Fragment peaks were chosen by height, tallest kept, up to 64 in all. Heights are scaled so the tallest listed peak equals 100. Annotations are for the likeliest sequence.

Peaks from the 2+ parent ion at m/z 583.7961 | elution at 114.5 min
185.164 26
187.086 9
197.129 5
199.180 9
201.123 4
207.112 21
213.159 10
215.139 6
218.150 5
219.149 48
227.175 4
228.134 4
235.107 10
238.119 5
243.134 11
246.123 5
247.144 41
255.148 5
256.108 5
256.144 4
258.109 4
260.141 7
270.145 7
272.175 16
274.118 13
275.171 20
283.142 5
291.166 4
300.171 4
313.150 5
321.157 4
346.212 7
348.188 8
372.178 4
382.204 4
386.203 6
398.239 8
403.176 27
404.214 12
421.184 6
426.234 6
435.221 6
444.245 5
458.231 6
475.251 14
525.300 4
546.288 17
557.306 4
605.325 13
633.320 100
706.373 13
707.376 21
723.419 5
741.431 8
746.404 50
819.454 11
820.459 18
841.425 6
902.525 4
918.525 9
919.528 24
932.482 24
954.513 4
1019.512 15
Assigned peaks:
201.123  y2-NH3
207.112  a2
218.150  y2
235.107  b2
246.123  internal SW-CO
256.108  internal SW-H2O
258.109  internal AEG
272.175  internal WI-CO
274.118  internal SW
275.171  y3
300.171  internal WI
386.203  y4-H2O
403.176  b3-H2O
404.214  y4
421.184  b3
475.251  y5
546.288  y6
633.320  y7
746.404  y8
932.482  y9
1019.512  y10
Sequence: FSWISAAEGAK
Estimated probability: 99%
Not ruled out: none
Chemical formula: C54H79N13O16; Calculated mass: 1165.5768 Da; Error: +0.7 ppm; Matched intensity: 47%; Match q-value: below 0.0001; Protein match: Hydrogenase, methyl-violgen-reducing type, delta subunit (mvhD, Q8KD10); Taxon: Chlorobaculum tepidum; Observed mass: 1165.578 Da; Residues whose order the peaks leave open: A10-K11
Probable co-eluting peptide: FVVLTGLSGSGK (2+, m/z 582.84): b2 247.144, y3 291.166, b3 346.212, y4 348.188, y5 435.221, y7 605.325, y8 706.373, y9 819.454, y10 918.525

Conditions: Sample species: Chlorobaculum tepidum TLS. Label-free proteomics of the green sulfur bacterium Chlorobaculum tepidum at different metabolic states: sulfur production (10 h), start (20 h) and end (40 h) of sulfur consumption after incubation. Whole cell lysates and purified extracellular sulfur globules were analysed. Peptides were produced with trypsin as the protease. Precursors were fragmented using HCD.